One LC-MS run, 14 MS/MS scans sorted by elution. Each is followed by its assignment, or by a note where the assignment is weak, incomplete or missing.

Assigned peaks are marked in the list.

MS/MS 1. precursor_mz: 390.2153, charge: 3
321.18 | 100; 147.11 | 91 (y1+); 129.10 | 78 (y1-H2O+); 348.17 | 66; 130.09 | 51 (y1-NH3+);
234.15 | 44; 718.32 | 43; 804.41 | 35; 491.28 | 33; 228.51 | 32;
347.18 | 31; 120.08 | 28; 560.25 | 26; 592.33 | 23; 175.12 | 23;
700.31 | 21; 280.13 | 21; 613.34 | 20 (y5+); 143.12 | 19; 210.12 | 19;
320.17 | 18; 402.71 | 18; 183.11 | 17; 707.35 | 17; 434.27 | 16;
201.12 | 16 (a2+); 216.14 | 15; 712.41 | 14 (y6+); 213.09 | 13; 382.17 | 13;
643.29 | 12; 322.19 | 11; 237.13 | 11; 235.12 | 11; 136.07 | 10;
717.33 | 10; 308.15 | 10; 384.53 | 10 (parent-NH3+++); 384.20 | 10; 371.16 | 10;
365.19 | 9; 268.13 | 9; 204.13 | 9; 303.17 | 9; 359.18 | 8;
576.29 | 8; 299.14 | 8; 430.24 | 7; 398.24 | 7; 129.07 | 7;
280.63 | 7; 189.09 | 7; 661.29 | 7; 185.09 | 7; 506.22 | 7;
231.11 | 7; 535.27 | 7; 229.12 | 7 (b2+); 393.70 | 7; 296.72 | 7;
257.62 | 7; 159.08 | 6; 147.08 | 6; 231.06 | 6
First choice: IDDIVSGHK[Carbamidomethyl]K 20%; alternatively IDDIVSGH[Carbamidomethyl]KK 15%

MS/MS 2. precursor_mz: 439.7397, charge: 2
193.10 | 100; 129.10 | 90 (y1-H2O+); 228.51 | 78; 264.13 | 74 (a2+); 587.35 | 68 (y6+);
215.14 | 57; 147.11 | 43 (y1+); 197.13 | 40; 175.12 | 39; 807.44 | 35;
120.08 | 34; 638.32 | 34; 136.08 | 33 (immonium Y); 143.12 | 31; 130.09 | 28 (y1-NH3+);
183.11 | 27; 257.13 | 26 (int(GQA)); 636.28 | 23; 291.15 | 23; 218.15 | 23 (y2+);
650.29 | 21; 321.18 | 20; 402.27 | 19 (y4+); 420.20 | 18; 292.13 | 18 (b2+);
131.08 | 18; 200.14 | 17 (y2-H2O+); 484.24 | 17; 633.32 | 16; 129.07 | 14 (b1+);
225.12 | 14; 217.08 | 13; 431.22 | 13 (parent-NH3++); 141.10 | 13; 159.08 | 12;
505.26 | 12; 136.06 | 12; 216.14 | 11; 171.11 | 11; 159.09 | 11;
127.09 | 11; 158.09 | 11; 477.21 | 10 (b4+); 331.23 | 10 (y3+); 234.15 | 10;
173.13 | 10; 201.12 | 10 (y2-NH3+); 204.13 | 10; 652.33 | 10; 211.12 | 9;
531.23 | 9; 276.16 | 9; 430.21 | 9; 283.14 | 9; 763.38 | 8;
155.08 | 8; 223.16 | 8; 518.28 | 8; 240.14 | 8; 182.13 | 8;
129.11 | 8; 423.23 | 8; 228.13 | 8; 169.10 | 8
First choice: [Carbamidomethyl]-AYGQALAK 40%

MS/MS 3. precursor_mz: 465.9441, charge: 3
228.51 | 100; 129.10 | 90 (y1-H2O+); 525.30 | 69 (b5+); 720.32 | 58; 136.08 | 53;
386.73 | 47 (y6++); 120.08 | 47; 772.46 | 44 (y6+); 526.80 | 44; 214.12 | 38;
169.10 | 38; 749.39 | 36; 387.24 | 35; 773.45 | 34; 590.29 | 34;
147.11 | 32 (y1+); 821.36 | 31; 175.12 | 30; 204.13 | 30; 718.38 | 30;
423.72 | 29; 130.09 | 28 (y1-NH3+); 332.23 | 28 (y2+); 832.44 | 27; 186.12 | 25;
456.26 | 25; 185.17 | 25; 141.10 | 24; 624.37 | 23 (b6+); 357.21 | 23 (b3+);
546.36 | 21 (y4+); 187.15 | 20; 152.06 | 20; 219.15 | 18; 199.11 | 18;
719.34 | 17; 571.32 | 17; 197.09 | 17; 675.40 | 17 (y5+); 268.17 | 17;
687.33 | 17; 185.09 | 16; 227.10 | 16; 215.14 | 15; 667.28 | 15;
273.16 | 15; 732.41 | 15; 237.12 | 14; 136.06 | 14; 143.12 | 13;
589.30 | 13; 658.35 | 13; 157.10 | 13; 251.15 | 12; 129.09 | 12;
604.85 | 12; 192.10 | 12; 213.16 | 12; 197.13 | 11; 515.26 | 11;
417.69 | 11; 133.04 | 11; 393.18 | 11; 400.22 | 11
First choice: KEVPAVPETLK[Carbamidomethyl]K 70%

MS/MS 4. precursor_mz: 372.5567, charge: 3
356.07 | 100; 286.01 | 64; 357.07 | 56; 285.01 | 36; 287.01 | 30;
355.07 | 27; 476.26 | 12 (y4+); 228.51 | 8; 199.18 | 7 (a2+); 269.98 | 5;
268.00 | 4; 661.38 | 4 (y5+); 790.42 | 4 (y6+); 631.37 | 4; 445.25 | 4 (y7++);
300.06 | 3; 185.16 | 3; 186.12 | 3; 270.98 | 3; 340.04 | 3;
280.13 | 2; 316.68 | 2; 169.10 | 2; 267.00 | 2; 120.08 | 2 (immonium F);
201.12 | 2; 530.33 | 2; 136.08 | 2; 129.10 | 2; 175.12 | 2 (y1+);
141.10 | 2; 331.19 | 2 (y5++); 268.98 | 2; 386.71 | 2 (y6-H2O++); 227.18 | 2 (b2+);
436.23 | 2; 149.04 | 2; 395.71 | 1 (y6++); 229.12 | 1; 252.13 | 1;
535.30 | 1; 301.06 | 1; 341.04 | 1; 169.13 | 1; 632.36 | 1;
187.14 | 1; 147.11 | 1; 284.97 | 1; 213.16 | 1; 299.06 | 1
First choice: IIVEK[Carbamidomethyl]PFGR 40%

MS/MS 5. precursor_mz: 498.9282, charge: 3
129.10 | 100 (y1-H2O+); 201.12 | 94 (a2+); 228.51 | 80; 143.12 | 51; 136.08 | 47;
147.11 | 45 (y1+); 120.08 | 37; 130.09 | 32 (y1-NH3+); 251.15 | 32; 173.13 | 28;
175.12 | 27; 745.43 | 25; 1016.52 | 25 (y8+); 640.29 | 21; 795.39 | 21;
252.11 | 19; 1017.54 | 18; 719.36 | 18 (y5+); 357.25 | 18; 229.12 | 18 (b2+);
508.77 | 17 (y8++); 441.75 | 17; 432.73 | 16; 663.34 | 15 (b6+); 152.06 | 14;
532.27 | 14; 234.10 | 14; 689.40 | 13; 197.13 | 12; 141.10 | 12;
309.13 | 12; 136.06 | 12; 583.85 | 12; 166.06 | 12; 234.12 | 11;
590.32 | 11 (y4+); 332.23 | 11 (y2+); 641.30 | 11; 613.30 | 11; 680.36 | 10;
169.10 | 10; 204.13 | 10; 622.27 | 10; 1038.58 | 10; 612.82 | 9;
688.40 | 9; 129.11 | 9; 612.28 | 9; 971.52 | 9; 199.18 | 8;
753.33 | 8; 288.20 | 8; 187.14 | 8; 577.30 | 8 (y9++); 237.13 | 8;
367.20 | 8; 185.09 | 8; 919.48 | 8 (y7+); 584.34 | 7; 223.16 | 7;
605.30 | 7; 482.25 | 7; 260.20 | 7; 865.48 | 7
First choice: DLLHPSLEEEK[Carbamidomethyl]K 70%

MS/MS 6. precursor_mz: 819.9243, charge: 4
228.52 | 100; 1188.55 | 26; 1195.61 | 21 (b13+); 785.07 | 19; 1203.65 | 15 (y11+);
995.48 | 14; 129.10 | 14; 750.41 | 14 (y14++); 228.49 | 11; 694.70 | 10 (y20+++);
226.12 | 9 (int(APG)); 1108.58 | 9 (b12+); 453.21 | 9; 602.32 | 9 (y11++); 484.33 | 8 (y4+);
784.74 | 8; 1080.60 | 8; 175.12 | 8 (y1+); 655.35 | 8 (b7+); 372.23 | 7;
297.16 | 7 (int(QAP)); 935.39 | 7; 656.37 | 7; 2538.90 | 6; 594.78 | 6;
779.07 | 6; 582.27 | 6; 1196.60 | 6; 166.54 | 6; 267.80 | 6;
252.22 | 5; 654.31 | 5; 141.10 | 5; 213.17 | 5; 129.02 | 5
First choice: RVASGPSPGEGISPQSAQAPQAPGDN[Deamidated]HVVPVLR 75%

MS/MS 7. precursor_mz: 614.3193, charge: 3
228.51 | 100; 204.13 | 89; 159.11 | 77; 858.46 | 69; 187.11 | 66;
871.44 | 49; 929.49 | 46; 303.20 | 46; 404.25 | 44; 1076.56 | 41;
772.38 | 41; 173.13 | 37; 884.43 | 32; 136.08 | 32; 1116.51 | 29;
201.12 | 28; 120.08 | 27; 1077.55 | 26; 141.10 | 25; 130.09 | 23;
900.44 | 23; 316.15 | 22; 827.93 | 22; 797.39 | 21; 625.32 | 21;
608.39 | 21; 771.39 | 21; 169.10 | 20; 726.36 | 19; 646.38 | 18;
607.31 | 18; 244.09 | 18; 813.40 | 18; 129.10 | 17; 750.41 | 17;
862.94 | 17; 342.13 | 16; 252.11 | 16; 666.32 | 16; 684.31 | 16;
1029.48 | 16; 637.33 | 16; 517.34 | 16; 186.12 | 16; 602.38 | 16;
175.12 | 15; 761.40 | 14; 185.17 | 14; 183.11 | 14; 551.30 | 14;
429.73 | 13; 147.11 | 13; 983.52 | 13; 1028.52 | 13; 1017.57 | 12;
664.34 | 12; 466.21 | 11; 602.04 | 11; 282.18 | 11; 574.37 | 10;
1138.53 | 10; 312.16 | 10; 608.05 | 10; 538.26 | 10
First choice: no confident match

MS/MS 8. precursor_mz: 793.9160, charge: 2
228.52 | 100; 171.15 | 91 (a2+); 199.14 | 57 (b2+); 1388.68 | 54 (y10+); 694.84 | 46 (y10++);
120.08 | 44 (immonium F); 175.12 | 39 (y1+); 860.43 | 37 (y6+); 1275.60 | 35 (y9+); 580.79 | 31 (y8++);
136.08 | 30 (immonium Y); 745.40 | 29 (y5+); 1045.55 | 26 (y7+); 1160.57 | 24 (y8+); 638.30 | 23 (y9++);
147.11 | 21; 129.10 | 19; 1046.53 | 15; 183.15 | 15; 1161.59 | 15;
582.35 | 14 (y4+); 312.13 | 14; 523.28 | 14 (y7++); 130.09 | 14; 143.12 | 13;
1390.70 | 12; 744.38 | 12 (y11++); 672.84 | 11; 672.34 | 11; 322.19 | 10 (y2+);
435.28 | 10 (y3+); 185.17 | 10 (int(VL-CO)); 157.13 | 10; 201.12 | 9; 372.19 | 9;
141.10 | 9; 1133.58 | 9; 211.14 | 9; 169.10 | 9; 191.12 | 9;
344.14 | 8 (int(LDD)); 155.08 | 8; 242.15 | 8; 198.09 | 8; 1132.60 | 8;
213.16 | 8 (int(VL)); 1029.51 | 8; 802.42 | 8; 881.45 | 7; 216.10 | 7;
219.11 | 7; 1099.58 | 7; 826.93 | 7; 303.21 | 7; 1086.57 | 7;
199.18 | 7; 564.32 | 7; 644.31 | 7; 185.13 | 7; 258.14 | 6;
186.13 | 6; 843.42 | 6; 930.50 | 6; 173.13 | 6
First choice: VVLDDK[Carbamidomethyl]DYFLFR 75%

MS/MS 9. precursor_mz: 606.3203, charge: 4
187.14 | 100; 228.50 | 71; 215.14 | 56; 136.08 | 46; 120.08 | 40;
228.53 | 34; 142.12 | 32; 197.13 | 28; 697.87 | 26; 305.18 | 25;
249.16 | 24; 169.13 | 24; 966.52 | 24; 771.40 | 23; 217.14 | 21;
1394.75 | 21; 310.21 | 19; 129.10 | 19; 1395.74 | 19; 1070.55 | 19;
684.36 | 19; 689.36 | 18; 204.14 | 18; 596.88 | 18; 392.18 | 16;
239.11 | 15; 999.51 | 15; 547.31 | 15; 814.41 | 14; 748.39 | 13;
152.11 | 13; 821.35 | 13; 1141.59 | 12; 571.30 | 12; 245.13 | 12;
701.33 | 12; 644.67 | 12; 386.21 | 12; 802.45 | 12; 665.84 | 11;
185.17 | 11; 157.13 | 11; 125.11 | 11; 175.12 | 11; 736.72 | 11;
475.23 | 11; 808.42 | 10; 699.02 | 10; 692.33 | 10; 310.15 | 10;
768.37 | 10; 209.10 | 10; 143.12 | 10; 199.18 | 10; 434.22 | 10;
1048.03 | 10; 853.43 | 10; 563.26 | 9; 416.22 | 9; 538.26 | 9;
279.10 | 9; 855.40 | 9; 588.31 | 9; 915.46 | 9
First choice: unassigned

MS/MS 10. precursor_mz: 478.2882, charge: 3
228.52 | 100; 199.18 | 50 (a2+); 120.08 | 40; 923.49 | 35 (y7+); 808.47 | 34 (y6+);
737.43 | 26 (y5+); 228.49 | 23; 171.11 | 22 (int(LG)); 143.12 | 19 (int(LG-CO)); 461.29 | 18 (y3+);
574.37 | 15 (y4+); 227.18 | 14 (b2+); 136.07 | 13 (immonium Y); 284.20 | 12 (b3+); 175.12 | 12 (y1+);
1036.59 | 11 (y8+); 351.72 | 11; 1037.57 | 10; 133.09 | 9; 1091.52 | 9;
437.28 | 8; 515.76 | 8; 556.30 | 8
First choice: ILGLLDAYLK[Carbamidomethyl]TR 75%

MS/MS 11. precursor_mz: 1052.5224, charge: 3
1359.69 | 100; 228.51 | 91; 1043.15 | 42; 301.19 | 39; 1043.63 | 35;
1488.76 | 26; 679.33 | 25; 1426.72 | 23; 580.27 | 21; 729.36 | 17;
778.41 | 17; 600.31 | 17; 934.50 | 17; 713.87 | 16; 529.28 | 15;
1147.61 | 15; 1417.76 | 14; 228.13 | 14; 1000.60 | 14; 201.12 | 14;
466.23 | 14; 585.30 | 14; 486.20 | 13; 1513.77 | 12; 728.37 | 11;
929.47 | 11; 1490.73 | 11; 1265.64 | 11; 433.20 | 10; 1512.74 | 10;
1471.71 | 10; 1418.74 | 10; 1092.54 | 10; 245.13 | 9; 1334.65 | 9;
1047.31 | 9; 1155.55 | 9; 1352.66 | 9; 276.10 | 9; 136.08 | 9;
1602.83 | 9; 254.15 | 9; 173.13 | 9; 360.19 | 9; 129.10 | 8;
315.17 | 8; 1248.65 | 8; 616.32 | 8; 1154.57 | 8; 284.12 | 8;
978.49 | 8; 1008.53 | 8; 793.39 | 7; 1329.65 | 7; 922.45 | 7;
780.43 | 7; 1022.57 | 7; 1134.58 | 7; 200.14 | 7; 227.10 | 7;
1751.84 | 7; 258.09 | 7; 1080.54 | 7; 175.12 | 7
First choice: no reliable match

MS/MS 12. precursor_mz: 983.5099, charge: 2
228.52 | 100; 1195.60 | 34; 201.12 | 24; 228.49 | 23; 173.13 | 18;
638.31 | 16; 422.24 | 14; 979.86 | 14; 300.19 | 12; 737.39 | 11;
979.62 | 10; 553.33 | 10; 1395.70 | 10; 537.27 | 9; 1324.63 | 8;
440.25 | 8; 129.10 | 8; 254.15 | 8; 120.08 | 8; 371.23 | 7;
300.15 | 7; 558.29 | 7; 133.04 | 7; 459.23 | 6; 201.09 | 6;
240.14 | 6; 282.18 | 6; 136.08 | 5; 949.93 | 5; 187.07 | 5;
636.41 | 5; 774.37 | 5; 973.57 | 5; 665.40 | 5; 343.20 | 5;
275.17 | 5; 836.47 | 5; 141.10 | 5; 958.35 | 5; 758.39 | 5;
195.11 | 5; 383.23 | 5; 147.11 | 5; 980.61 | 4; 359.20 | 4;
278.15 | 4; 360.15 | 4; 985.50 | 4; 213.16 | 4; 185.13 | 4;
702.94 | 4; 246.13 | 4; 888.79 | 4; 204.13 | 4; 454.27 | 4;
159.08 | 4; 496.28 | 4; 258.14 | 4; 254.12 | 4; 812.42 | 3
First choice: no peptide assigned

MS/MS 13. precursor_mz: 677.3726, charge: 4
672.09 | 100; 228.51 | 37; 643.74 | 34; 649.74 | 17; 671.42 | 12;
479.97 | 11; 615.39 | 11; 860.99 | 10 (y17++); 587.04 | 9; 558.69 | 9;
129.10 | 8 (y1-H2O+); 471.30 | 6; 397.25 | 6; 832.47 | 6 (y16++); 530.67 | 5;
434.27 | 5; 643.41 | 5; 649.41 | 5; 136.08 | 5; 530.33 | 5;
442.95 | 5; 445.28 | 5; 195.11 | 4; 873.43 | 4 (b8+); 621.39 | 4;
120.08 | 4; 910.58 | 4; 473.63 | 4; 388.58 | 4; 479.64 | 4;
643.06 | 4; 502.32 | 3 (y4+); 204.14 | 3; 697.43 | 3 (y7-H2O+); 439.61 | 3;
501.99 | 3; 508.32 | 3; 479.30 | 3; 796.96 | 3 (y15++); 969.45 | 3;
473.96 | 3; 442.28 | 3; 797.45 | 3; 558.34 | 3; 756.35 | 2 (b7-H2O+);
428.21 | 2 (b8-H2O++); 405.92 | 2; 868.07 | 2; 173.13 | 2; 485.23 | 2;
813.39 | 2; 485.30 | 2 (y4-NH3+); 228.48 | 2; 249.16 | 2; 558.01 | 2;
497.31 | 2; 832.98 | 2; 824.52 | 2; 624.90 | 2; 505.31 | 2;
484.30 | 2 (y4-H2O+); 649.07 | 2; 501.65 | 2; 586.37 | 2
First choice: SKDDQVTVIGAGVTLH[Carbamidomethyl]EALAAAELLK 20%; alternatively SKDDQVTVIGAGVTLHE[Carbamidomethyl]ALAAAELLK 15%

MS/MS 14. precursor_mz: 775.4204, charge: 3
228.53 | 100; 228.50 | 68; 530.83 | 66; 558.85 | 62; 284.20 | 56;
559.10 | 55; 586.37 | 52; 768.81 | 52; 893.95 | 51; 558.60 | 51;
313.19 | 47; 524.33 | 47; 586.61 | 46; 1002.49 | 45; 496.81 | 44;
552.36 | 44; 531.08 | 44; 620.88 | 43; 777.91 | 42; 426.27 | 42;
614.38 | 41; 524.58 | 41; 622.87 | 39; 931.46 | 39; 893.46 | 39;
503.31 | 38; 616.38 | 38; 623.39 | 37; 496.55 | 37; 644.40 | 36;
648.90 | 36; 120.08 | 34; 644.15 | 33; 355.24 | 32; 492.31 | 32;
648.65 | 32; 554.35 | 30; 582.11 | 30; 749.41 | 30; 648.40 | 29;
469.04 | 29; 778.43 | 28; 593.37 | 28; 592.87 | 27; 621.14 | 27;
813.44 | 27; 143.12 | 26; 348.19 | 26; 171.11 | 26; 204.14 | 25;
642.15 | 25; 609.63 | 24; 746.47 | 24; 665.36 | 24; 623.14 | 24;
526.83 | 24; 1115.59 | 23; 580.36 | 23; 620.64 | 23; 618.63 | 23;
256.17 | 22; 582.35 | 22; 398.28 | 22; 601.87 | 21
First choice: no reliable match

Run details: The specimen is from Homo sapiens. The study asks which proteome changes make Peroxiredoxin 6 (PRDX6) knockdown A549 lung cancer cells more sensitive to ionizing-radiation-induced cell death. Cells were given PRDX6 knockdown, 4 Gy ionizing radiation, or both, and profiled by global proteomics. Recorded for this sample: strain: A549; material: cells. Proteolysis was carried out with trypsin. Mass spectrometer Orbitrap Exploris 480, fragmentation HCD.